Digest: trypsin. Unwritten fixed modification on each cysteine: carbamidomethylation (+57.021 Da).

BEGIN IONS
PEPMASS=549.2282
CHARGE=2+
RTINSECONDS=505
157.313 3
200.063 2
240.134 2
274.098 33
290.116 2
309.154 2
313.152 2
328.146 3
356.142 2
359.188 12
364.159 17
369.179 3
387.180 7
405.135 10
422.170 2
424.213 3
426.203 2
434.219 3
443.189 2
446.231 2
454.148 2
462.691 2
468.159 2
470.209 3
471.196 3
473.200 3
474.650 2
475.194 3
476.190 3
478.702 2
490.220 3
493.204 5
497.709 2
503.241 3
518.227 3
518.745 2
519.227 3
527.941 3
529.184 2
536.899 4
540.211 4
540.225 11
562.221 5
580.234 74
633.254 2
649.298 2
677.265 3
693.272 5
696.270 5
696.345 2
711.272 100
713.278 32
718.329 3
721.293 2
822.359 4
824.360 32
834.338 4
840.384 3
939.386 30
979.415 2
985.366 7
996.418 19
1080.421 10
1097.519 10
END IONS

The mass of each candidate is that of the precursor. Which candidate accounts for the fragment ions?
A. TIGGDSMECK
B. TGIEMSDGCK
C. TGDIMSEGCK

(C)

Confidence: 0.99
Peak assignments: 274.098: b3 | 290.116: y2-NH3 | 356.142: y6++ | 359.188: a4 | 364.159: y3 | 369.179: b4-H2O | 387.180: b4 | 475.194: y4-H2O | 476.190: y4-NH3 | 493.204: y4 | 518.227: b5 | 540.225: parent-H2O++ | 562.221: y5-H2O | 580.234: y5 | 693.272: y6-H2O | 711.272: y6 | 824.360: y7 | 939.386: y8 | 996.418: y9